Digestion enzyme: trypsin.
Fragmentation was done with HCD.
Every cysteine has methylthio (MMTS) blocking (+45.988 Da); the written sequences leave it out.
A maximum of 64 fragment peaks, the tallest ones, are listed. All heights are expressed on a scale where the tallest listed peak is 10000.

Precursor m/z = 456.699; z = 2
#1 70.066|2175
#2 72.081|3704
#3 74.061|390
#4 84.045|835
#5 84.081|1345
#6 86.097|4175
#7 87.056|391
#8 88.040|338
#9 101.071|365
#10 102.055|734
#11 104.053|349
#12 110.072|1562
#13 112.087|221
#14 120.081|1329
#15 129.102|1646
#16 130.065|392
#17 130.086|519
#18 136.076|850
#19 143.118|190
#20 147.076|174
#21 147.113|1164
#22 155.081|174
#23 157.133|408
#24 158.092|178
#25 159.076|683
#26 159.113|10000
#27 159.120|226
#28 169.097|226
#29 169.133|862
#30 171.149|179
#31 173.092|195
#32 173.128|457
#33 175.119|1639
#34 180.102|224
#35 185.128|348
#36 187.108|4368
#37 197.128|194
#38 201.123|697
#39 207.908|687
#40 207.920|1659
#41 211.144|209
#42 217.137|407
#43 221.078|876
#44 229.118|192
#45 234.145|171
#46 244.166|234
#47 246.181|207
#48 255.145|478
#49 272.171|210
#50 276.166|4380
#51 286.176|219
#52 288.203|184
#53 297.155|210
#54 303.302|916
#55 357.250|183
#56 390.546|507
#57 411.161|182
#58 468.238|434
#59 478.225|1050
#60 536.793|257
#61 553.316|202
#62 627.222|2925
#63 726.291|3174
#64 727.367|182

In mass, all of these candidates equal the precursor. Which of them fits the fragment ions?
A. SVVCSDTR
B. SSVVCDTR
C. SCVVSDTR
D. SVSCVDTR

SVVCSDTR, option A. A count of matched b and y ions gives 7 for A, 2 for B, 3 for C and 4 for D.

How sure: 0.99
Peak annotations: 72.081 (immonium V) | 74.061 (immonium T) | 88.040 (immonium D) | 112.087 (immonium R-17) | 158.092 (y1-17) | 159.113 (a2) | 169.097 (b2-18) | 175.119 (y1) | 187.108 (b2) | 276.166 (y2) | 286.176 (b3) | 478.225 (y4) | 627.222 (y5) | 726.291 (y6)